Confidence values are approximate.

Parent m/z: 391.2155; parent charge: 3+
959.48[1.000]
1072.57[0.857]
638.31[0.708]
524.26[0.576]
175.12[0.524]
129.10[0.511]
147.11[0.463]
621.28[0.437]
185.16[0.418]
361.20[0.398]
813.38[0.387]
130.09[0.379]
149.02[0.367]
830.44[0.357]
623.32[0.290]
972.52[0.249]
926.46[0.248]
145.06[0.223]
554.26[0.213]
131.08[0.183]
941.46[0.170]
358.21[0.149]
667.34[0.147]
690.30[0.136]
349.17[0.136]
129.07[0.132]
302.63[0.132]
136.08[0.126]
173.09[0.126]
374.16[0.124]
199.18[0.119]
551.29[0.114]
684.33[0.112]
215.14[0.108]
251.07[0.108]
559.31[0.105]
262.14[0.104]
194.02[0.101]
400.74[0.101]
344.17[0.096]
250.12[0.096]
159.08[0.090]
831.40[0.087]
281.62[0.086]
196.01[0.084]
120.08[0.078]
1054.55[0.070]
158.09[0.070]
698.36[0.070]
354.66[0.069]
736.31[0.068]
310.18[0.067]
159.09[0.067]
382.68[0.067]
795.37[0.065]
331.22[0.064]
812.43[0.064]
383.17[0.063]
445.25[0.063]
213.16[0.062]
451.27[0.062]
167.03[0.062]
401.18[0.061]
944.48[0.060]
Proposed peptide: VLEDRPLSDK
Estimated confidence: 0.99
Mods: none
Calculated mass: 1170.6245 Da
Mass error: +0.2 ppm
Backbone bonds with an ion: 8 of 9
Protein's organism: Homo sapiens
Precursor neutral mass: 1170.625 Da
Order taken from the database: P6-L7
Fragment assignments:
- 129.10: y1-H2O
- 130.09: y1-NH3
- 147.11: y1
- 185.16: a2
- 213.16: b2
- 262.14: y2
- 349.17: y3
- 358.21: y6++
- 383.17: internal EDR-H2O
- 401.18: internal EDR
- 559.31: y5
- 812.43: y7-H2O
- 830.44: y7
- 941.46: y8-H2O
- 959.48: y8
- 1054.55: y9-H2O
- 1072.57: y9

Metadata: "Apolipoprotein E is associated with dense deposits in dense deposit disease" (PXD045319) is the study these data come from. The sample was taken from Homo sapiens. The sample: material: laser-microdissected glomeruli (FFPE kidney biopsy). Proteolytic enzyme: trypsin.